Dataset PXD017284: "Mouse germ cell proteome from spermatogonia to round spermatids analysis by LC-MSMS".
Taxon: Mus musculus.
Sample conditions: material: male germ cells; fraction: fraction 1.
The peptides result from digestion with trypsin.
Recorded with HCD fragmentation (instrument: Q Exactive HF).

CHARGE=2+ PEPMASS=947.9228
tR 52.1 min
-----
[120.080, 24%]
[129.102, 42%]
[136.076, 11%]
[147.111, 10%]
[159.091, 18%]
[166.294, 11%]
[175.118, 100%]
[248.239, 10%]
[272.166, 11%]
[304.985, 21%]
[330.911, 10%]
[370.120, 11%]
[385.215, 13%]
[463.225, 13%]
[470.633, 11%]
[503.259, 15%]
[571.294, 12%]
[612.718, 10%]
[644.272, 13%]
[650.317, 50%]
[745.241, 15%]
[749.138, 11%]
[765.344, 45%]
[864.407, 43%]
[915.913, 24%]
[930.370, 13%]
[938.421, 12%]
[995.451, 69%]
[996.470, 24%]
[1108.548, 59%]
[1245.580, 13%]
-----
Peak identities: {"175.118": "y1 +R", "503.259": "y4 +AQE", "650.317": "y5 +F", "765.344": "y6 +D", "864.407": "y7 +V", "995.451": "y8 +M", "1108.548": "y9 +L", "1245.580": "y10 +H", "915.913": "parent-CH4SO²⁺", "120.080": "imm(F)"}
Peptide call: VSDNM[Oxidation]SHLMVDFAQER [confident, 99%]
Molecular formula: C78H123N23O28S2 | Monoisotopic mass: 1893.8349 Da | Precursor error: -2.0 ppm | Share of listed intensity explained: 59% | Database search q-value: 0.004 | Protein match: Fibronectin type III and SPRY domain-containing protein 1 (Fsd1, Q7TPM6) | Position in protein: 138-153 | Species: Mus musculus | Precursor neutral mass: 1893.831 Da